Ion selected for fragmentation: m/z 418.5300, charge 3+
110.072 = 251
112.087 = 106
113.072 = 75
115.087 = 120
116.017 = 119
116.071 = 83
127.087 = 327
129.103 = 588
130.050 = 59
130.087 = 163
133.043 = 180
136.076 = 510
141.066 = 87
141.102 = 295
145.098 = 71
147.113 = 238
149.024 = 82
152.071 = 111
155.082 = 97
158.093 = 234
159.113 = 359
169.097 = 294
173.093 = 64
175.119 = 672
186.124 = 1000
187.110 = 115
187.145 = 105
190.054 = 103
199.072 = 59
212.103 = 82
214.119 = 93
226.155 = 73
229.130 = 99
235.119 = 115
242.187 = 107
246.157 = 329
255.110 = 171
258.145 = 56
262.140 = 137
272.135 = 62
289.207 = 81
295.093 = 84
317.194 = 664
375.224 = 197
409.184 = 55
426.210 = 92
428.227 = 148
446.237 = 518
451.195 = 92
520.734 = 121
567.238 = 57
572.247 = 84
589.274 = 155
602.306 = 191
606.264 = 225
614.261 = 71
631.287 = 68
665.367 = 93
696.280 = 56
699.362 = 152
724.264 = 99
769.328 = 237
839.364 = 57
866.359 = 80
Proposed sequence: NVDRYC(cam)EAAR
Estimated probability: 0.99
Other contenders: none found
Precursor mass error: +5.0 ppm | Matched intensity: 46% | Cleavages seen: 7 of 9 | Protein: Dual specificity protein kinase CLK1 (CLK1, P49759) | Residues: 195-204 | Species: Homo sapiens | Precursor neutral mass: 1252.568 Da | Order taken from the database: N1-V2, D3-R4
Identified fragments: 112.09 immonium R-NH3; 133.04 immonium C(cam); 136.08 immonium Y; 158.09 y1-NH3; 175.12 y1; 186.12 a2; 214.12 b2; 229.13 y2-NH3; 246.16 y2; 272.14 internal DR; 317.19 y3; 428.23 y4-H2O; 446.24 y4; 520.73 y8++; 606.26 y5; 631.29 b5-NH3; 769.33 y6

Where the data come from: organism=Homo sapiens. The sample: strain: HEK293T; material: cells; method: Q Exactive, data-dependent MS/MS. The protein sample was treated with trypsin for digestion. Acquired with HCD fragmentation.